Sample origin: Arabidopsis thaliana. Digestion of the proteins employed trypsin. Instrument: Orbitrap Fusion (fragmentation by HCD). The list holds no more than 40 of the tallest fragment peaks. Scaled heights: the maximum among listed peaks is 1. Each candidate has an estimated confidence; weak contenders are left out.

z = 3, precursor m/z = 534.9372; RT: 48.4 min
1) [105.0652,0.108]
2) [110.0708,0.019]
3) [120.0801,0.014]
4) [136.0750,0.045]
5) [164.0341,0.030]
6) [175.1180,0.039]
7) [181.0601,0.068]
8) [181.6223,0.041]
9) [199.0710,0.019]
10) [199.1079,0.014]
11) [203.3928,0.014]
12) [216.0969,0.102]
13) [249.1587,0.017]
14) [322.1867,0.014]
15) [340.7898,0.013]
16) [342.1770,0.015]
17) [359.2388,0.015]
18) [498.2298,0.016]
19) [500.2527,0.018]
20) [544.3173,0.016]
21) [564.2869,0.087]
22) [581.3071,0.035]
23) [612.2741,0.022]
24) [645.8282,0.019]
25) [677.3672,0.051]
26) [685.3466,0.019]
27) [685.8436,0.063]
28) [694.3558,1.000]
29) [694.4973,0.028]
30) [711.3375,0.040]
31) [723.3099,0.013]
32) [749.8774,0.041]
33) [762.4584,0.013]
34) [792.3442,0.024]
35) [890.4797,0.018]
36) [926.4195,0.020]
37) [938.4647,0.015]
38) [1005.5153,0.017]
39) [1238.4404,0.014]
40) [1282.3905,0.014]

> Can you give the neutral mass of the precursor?
Neutral mass: 1601.790 Da; formula: (m/z − 1.00728) × 3.

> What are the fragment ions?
[(175.1180, "y1"), (322.1867, "y2"), (564.2869, "y4"), (677.3672, "y5"), (890.4797, "y7"), (1005.5153, "y8"), (581.3071, "y9²⁺"), (645.8282, "y10²⁺"), (694.3558, "y11²⁺"), (216.0969, "b2"), (685.3466, "y11-H2O²⁺"), (685.8436, "y11-NH3²⁺"), (749.8774, "y12-NH3²⁺"), (199.0710, "b2-NH3"), (498.2298, "internal-PERD"), (612.2741, "internal-PERDN"), (711.3375, "internal-PERDNV"), (120.0801, "imm F")]

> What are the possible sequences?
SQPERDNVLNQFR
Certainty: 0.99